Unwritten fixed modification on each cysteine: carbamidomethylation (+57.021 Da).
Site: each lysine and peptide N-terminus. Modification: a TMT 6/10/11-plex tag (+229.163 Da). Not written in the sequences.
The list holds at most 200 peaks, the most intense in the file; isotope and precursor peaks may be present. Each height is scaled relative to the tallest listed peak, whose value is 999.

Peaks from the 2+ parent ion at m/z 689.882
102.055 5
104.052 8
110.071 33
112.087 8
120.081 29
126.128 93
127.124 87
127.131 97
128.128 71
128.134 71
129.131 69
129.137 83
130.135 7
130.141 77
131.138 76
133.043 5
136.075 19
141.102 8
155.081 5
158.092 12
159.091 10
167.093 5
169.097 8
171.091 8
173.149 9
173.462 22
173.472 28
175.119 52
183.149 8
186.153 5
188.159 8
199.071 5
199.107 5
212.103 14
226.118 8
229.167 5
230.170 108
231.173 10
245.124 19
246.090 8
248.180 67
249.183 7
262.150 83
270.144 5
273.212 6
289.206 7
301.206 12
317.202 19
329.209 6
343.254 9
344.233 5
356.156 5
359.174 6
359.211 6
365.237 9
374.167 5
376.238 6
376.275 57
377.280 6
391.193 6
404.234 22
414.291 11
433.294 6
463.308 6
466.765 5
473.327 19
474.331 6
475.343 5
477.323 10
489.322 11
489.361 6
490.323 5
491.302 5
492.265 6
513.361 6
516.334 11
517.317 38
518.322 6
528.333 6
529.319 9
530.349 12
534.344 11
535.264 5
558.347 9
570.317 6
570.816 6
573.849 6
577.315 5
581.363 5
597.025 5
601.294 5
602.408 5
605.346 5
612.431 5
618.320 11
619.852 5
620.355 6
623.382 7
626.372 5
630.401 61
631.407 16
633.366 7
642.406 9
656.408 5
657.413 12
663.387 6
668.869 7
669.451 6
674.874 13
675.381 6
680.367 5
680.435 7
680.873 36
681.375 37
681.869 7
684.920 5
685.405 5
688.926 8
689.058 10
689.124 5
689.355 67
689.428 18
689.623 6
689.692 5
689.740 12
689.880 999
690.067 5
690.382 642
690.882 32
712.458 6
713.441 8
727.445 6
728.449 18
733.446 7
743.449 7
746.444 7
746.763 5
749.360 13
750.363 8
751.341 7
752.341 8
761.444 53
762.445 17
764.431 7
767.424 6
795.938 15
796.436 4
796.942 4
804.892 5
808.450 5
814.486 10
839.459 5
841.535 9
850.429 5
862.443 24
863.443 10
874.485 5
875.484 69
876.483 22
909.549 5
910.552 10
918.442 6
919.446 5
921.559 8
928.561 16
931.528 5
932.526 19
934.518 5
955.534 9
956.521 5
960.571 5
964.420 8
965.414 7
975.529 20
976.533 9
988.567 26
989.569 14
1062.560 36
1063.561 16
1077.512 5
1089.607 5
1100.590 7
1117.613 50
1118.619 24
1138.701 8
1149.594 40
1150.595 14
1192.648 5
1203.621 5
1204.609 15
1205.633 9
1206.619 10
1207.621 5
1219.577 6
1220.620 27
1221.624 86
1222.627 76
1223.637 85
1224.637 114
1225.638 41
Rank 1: SSLLMNLESR, very high
PTMs: only the fixed ones
Formula: C55[13C]4H104N15[15N]O19S
Calculated mass: 1377.7489 Da
Share of listed intensity explained: 67%
Bond coverage: 9 of 9
Protein match: Mitochondrial-processing peptidase subunit alpha (CTHT_0026780, G0S6M9)
Neutral mass: 1377.749 Da
Order not shown by the fragments: none
Peak identities: [(102.055, "Imm-E"), (104.052, "Imm-M"), (112.087, "Imm-R-NH3"), (126.128, "reporter"), (127.124, "reporter"), (127.131, "reporter"), (128.128, "reporter"), (128.134, "reporter"), (129.131, "reporter"), (129.137, "reporter"), (130.135, "reporter"), (130.141, "reporter"), (131.138, "reporter"), (158.092, "y1-NH3"), (175.119, "y1"), (230.170, "intact tag"), (231.173, "intact tag isotope"), (245.124, "y2-NH3"), (262.150, "y2"), (289.206, "a1"), (317.202, "b1"), (359.174, "int. LMN"), (374.167, "y3-NH3"), (376.238, "a2"), (391.193, "y3"), (404.234, "b2"), (489.322, "a3"), (490.323, "a3 isotope"), (517.317, "b3"), (518.322, "b3 isotope"), (601.294, "y5-NH3"), (602.408, "a4"), (618.320, "y5"), (630.401, "b4"), (631.407, "b4 isotope"), (680.873, "prec-H2O(2+)"), (681.375, "prec-H2O(2+) isotope"), (689.880, "prec(2+)"), (690.382, "prec(2+) isotope"), (690.882, "prec(2+) 2nd isotope"), (733.446, "a5"), (749.360, "y6"), (750.363, "y6 isotope"), (761.444, "b5"), (762.445, "b5 isotope"), (862.443, "y7"), (863.443, "y7 isotope"), (875.484, "b6"), (876.483, "b6 isotope"), (960.571, "a7"), (975.529, "y8"), (976.533, "y8 isotope"), (988.567, "b7"), (989.569, "b7 isotope"), (1062.560, "y9"), (1063.561, "y9 isotope"), (1100.590, "b8-NH3"), (1117.613, "b8"), (1118.619, "b8 isotope")]

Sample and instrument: Species sampled: Thermochaetoides thermophila. Recorded for this sample: strain: CGMCC 3.17990; material: mycelium; medium: CCM medium; time: 3 days growth; temperature: 30, 50 and 55 °C mixed in one TMT set; fraction: 15. Protease: trypsin. Acquisition: HCD on Q Exactive Plus.